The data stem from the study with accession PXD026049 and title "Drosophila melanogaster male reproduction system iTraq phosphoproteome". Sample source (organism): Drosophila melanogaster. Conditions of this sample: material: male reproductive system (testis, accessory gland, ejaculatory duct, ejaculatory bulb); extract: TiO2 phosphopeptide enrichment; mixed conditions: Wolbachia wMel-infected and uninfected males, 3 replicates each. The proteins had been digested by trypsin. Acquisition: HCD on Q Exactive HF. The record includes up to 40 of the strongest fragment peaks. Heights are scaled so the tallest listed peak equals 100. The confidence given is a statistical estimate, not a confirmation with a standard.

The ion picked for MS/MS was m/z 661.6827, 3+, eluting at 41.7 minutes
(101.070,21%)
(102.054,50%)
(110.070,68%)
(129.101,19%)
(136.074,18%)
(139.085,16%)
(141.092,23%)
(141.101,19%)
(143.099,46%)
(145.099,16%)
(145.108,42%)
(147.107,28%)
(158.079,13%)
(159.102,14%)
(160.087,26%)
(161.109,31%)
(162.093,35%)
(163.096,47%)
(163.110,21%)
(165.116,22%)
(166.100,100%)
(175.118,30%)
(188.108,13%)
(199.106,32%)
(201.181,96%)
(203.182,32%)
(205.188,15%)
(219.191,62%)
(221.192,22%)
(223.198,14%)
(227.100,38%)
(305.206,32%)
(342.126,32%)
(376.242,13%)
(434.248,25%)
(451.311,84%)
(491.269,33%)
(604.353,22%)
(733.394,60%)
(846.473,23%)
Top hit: [iTRAQ8plex]-EGLELPEDESEK[iTRAQ8plex] (0.99)
PTMs: an iTRAQ 8-plex tag on the N-terminus and an iTRAQ 8-plex tag on K12; Chemical formula: C71[13C]14H139N19[15N]2O32; Precursor error: -2.2 ppm; Cleavages seen: 6 of 11; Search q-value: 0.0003; Protein match: Heat shock protein 83 (Hsp83, P02828); Position in protein: 532-543; Taxon: Drosophila melanogaster; Observed mass: 1982.026 Da; Stretches of unproven order: P6-E11
What each peak is: 102.05 [immonium E]; 305.21 [whole tag]; 434.25 [b1]; 451.31 [y1]; 491.27 [b2]; 604.35 [b3]; 733.39 [b4]; 846.47 [b5]